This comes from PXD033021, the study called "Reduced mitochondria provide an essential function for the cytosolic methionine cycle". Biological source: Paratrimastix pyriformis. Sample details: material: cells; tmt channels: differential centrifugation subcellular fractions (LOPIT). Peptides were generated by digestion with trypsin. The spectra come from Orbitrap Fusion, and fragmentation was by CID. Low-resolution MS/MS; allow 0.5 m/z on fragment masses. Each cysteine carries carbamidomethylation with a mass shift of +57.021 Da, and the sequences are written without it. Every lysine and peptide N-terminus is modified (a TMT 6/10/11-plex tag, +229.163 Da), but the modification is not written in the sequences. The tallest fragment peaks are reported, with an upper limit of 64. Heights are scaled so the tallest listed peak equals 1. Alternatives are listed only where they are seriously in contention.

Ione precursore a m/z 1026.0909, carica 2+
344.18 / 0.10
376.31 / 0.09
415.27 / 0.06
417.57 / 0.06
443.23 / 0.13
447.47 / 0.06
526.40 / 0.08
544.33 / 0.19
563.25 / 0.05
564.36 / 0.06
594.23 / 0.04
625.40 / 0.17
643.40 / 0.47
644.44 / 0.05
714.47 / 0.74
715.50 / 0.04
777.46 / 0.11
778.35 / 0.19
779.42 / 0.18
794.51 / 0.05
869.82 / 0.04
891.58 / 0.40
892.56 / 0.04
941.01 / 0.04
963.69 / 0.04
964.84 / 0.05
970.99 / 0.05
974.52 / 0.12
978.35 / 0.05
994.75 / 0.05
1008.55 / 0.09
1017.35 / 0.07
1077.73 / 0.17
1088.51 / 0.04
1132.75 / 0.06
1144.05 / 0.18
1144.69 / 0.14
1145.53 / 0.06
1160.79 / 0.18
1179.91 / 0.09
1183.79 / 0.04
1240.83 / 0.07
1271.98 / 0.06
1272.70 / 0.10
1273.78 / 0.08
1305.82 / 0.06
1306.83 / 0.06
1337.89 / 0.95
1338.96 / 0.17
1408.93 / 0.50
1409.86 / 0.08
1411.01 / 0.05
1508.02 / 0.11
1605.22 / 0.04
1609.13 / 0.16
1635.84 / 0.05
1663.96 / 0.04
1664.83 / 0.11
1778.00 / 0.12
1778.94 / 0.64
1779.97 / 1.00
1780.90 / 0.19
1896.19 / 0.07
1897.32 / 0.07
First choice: NVTVAPYWPSLFAK (99%)
Chemical formula: C94[13C]8H153N19[15N]2O23 | Precursor mass error: +0.7 ppm | Share of listed intensity explained: 55% | Cleavages seen: 10 of 13 | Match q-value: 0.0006 | Protein: 60S acidic ribosomal protein P1 (PAPYR_11748, A0ABQ8U5K9) | Residues: 36-49 | Species: Paratrimastix pyriformis | Cleavage: one end was not made by the enzyme | Stretches of unproven order: P6-Y7, P9-L11
Annotation: y_1 376.31, y_2 447.47, y_3 594.23, y_6 891.58, y_7 1077.73, y_9 1337.89, y_10 1408.93, y_11 1508.02, y_12 1609.13, b_1 344.18, b_2 443.23, b_3 544.33, b_4 643.40, b_5 714.47, b_7 974.52, b_8 1160.79, y_5-NH3 777.46, b_3-H2O 526.40, b_4-H2O 625.40, a_2 415.27, a_8 1132.75, precursor-H2O++ 1017.35, b_4 isotope 644.44, b_5 isotope 715.50, y_6 isotope 892.56, y_9 isotope 1338.96, y_10 isotope 1409.86